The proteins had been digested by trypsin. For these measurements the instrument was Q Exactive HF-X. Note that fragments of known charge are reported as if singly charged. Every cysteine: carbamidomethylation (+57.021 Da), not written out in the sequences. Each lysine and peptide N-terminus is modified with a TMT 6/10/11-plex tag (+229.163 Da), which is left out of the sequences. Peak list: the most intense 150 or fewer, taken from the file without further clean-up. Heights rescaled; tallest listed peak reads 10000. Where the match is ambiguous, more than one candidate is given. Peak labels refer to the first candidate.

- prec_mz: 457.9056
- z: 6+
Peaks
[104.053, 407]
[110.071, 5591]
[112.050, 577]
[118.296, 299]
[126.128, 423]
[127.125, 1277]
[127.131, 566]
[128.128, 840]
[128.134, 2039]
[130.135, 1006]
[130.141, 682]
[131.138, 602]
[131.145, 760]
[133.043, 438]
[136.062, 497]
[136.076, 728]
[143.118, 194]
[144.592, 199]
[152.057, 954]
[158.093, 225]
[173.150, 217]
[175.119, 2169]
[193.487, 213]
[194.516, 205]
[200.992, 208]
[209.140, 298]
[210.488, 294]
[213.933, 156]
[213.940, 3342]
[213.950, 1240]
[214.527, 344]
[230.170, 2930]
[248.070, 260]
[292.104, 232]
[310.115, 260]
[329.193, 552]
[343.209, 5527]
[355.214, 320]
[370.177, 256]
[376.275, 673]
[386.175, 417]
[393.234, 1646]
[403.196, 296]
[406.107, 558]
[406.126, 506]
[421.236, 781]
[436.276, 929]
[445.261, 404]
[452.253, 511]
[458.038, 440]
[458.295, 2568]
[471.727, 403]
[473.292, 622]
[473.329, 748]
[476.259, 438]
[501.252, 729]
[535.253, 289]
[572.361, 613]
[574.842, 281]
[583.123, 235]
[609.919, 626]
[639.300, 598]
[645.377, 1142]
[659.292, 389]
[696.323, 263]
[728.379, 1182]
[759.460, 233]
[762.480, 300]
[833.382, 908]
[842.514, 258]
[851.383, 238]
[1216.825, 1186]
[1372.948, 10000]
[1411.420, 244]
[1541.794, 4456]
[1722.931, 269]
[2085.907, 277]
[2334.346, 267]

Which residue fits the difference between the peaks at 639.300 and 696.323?
Spacing 57.023 -> glycine (G), residue mass 57.021.

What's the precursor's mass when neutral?
2741.390 Da, found by subtracting 1.00728 from the m/z and multiplying the difference by 6.

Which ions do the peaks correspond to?
104.053: immonium M
110.071: immonium H
126.128: reporter
127.125: reporter
127.131: reporter
128.128: reporter
128.134: reporter
130.135: reporter
130.141: reporter
131.138: reporter
131.145: reporter
133.043: immonium C(cam)
136.076: immonium Y
158.093: y1-NH3
175.119: y1
230.170: cleaved tag
248.070: int. SC
310.115: int. DGH
343.209: y3
386.175: int. NRD
393.234: b1
421.236: y7++
473.292: int. KD
476.259: b8+++
501.252: y8++
535.253: b7++
572.361: int. VKD
639.300: b3
696.323: b4
728.379: y6
833.382: b5
1541.794: b9

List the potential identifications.
YMDGHHVKDISCLNRDPAR (very strong)